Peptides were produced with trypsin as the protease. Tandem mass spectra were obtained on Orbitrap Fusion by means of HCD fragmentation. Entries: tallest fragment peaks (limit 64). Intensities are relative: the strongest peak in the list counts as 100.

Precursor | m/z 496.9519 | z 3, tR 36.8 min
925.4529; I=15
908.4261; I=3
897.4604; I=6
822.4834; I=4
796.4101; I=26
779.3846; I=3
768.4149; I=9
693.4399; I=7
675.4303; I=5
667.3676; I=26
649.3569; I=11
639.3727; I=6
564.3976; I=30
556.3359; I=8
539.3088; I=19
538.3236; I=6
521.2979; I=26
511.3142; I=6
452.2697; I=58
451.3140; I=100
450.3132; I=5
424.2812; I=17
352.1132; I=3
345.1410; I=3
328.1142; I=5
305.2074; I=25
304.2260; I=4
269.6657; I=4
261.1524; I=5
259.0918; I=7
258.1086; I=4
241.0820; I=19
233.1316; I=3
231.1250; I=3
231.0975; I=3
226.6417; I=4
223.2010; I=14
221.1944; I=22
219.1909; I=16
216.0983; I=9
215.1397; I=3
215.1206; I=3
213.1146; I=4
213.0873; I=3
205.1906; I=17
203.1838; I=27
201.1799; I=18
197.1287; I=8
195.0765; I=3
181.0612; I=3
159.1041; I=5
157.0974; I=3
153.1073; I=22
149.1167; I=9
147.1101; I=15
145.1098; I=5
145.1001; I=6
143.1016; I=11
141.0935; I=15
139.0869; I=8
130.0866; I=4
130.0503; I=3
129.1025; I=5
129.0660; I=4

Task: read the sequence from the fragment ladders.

Precursor record: m/z 496.9519 | charge 3+ | neutral mass 1487.834 Da.

y ladder from the C-terminus, baseline water + proton = 19.018:
y1 451.3140: +432.2962 = K(+304.21)
y2 564.3976: +113.0836 = L/I
y3 693.4399: +129.0423 = E
y4 822.4834: +129.0435 = E
Subtract the last y ion from the whole peptide (MH+): 666.36 = an open gap

b ions: N-terminus first, starting mass one proton (1.007):
b2 539.3088: +538.3015 = a gap (could be A + Y, or F + S, or H + P, after taking off the terminal +304.21, in either order)
b3 667.3676: +128.0588 = Q
b4 796.4101: +129.0425 = E
b5 925.4529: +129.0428 = E
MH+ less water exceeds the last b ion by 545.38, corresponding to a gap (could be K(+304.21) + L/I, in either order)

So far the sequence reads {538.3015}QEELK(itraq8), with masses in place of the unread parts. Mass does not tell L from I, so L stands for either.

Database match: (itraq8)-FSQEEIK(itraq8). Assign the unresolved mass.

(itraq8)-FS accounts for the 538.3015 gap (calc. 538.306).
Calculated mass 1487.845 Da; observed 1487.834 Da.

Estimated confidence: firm
Explained peaks:
SQ internal 216.0983
EE-CO internal 231.0975
EE-H2O internal 241.0820
QE internal 258.1086
EE internal 259.0918
SQE internal 345.1410
a1 424.2812
y1 451.3140
a2 511.3142
b2-H2O 521.2979
b2 539.3088
y2 564.3976
a3 639.3727
b3-H2O 649.3569
b3 667.3676
y3-H2O 675.4303
y3 693.4399
a4 768.4149
b4-NH3 779.3846
b4 796.4101
y4 822.4834
a5 897.4604
b5-NH3 908.4261
b5 925.4529